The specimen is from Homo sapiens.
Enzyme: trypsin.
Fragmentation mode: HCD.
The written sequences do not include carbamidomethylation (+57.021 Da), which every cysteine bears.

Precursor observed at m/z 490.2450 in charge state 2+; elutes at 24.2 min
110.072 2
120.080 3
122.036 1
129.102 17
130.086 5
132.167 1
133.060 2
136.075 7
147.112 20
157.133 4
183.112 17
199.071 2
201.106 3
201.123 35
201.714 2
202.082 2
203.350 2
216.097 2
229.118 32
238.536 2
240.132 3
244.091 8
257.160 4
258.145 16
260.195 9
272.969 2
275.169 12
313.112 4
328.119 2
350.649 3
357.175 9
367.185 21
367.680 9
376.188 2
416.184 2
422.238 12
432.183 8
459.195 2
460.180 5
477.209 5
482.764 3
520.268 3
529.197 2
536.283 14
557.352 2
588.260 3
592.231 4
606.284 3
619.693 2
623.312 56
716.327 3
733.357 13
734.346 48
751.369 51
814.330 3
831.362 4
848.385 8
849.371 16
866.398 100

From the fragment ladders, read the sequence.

Precursor: m/z 490.2450; charge: 2+; neutral mass: 978.475 Da.

y series from the C-terminal end, starting value H2O + H+ (19.018):
y1 147.112: +128.094 = K
y2 275.169: +128.057 = Q
y3 422.238: +147.069 = F
y4 536.283: +114.045 = N
y5 623.312: +87.029 = S
y6 751.369: +128.057 = Q
y7 866.398: +115.029 = tentatively D
What remains between the final y ion and the whole peptide (MH+)? 113.08 = L/I

b ions, from the N-terminus, starting at a proton (1.007):
b2 229.118: +228.111 = a gap that could be D + L/I, or E + V, or M + P
b3 357.175: +128.057 = Q

Reading, N- to C-terminus: L<gap 115.029>QSNFQK (unresolved stretches are given as masses). L is written for L/I.

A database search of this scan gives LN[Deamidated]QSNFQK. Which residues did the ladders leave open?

Gap 115.029 -> N[Deamidated] (115.027)
Its calculated mass is 978.477 Da, and the precursor gives 978.475.

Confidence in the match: near certain, 99%
Explained peaks: 120.080 imm(F) | 129.102 y1-H2O | 130.086 y1-NH3 | 147.112 y1 | 201.123 a2 | 202.082 internal SN | 216.097 internal QS | 229.118 b2 | 244.091 internal N[Deamidated]Q | 257.160 y2-H2O | 258.145 y2-NH3 | 275.169 y2 | 357.175 b3 | 367.185 y6-H2O++ | 367.680 y6-NH3++ | 376.188 y6++ | 422.238 y3 | 477.209 internal QSNF | 536.283 y4 | 606.284 y5-NH3 | 623.312 y5 | 733.357 y6-H2O | 734.346 y6-NH3 | 751.369 y6 | 848.385 y7-H2O | 849.371 y7-NH3 | 866.398 y7